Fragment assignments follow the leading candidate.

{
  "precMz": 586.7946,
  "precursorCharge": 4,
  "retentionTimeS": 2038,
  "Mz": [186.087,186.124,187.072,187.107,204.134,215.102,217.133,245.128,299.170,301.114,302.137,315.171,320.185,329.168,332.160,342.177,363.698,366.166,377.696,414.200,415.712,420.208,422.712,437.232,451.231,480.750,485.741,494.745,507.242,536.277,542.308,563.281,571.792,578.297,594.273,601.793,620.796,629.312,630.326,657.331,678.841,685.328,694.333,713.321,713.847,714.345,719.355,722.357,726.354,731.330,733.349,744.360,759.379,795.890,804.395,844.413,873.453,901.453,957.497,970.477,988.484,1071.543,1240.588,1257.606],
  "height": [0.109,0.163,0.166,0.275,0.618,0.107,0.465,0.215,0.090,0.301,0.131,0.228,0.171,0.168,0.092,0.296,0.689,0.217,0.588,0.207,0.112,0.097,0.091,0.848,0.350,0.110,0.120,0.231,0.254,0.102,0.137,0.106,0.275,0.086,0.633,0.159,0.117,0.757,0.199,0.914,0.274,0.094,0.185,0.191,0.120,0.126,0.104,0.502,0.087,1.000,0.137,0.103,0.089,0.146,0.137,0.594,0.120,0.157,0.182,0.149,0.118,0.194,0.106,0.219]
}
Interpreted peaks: internal AN 186.087 | y2-H2O 186.124 | internal GE 187.072 | y2-NH3 187.107 | y2 204.134 | internal VD 215.102 | internal PF-CO 217.133 | internal PF 245.128 | internal ANL 299.170 | internal DAN 301.114 | internal SVD 302.137 | b6²⁺ 329.168 | internal PFS 332.160 | y7²⁺ 366.166 | b7²⁺ 377.696 | y8-NH3²⁺ 414.200 | y4 420.208 | y8²⁺ 422.712 | b8²⁺ 451.231 | b9-H2O²⁺ 485.741 | b9²⁺ 494.745 | y5 507.242 | y10²⁺ 536.277 | y16³⁺ 563.281 | y11²⁺ 571.792 | y6 594.273 | b11²⁺ 601.793 | y12-NH3²⁺ 620.796 | y12²⁺ 629.312 | b6 657.331 | y13²⁺ 678.841 | b13-H2O²⁺ 685.328 | b13²⁺ 694.333 | y7-H2O 713.321 | y14-NH3²⁺ 713.847 | b20³⁺ 714.345 | y14²⁺ 722.357 | y7 731.330 | b21³⁺ 733.349 | y15²⁺ 795.890 | y8 844.413 | a8 873.453 | b8 901.453 | y9 957.497 | b9-H2O 970.477 | b9 988.484 | y10 1071.543 | y12-NH3 1240.588 | y12 1257.606
ID: DKRGEAPFSVDANLLHSSSEGK
Chance of being right: 0.99
Mods: none
Theoretical neutral mass: 2343.1455 Da
Bond coverage: 15 of 21
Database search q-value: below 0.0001
From protein: Argininosuccinate synthase (argG, B8GXL9)
Organism: Caulobacter vibrioides
Residues the ladder does not order: D1-A6, S19-E20

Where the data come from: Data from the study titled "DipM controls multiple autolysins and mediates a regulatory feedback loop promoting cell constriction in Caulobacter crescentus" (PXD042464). Sampled organism(s): Caulobacter vibrioides. Experimental condition: strain: NA1000 derivative; material: cells; extract: anti-FLAG co-immunoprecipitation after formaldehyde crosslinking. Digestion enzyme: trypsin. Instrument: Q Exactive Plus (fragmentation by HCD).